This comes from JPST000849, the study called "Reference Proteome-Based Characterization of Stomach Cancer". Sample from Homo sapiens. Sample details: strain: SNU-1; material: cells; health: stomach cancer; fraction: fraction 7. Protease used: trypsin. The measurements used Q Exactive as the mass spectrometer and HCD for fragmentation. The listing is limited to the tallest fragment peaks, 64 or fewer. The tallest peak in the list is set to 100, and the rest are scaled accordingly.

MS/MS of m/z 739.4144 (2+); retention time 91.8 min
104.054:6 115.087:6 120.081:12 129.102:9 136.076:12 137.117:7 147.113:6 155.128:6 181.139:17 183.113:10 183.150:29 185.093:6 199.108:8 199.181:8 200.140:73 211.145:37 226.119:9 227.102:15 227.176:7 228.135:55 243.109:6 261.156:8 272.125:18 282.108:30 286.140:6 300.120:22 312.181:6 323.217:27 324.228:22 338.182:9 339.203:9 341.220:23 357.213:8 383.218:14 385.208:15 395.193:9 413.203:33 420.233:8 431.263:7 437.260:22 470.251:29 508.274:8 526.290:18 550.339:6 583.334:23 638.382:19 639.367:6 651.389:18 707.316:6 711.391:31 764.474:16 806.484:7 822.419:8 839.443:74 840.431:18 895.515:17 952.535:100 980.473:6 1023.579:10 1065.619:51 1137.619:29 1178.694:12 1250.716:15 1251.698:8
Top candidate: DSPLLLQQISAMR[Label:13C(6)] [high, 99%]
Calculated monoisotopic mass: 1476.8066 Da; Mass error: +5.2 ppm; Bonds covered: 11 of 12; Protein match: Dynactin subunit 1 (DCTN1, Q14203); Protein positions: 1089-1101; Organism: Homo sapiens; Order taken from the database: D1-S2
Fragment matches:
  181.139 y1
  312.181 y2
  383.218 y3
  470.251 y4
  583.334 y5
  711.391 y6
  839.443 y7
  420.233 y7^2
  952.535 y8
  1065.619 y9
  1178.694 y10
  638.382 y11^2
  300.120 b3
  413.203 b4
  526.290 b5
  639.367 b6
  822.419 y7-NH3
  282.108 b3-H2O
  395.193 b4-H2O
  508.274 b5-H2O
  272.125 a3
  385.208 a4
  183.150 int(PL-CO)
  185.093 int(SP)
  199.181 int(LL-CO)
  211.145 int(PL)
  227.176 int(LL)
  324.228 int(PLL)
  104.054 imm(M)